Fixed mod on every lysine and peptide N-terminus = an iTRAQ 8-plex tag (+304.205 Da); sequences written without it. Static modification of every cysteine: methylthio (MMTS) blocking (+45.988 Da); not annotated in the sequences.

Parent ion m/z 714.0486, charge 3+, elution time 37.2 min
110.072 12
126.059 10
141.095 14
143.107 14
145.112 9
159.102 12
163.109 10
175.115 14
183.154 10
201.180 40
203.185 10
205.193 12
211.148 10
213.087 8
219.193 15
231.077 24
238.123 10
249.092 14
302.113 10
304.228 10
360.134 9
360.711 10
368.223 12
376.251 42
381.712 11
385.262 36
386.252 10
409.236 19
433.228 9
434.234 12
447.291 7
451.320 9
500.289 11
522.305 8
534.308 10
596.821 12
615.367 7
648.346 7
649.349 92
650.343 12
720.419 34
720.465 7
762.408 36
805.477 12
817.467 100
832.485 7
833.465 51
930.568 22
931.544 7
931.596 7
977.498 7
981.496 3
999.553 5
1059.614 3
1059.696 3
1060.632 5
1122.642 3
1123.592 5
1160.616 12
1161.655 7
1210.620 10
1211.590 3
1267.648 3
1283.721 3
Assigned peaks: 385.262 -> y3 +PIR, 522.305 -> y4 +H, 720.419 -> y6 +PT, 360.711 -> y6++, 817.467 -> y7 +P, 409.236 -> y7++, 930.568 -> y8 +L, 1059.614 -> y9 +E, 376.251 -> b1 +A, 447.291 -> b2 +A, 649.349 -> b4 +SD, 833.465 -> b6 +IA, 368.223 -> y3-NH3, 805.477 -> a6, 249.092 -> internal M[Oxidation]T, 110.072 -> immonium H
Rank 1: AASDIAM[Oxidation]TELPPTHPIR [firm, 99%]
Monoisotopic mass: 2139.1301 Da; Error: -2.9 ppm; Intensity explained: 49%; Bond coverage: 10 of 16; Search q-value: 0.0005; From protein: 14-3-3 protein epsilon (YWHAE, P62258); Position in protein: 154-170; Organism: Homo sapiens; Precursor neutral mass: 2139.124 Da; Stretches of unproven order: S3-D4, I5-A6, M7-T8, P12-T13, P15-R17

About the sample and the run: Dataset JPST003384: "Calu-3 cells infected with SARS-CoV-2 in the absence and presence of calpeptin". Taxon: Homo sapiens. Cell lysate proteins digested and fractionated (apparently cation exchange, CEX fractions); 85 min LC gradient on a TripleTOF 5600. The digesting enzyme was trypsin. The instrument in this experiment was TripleTOF 5600.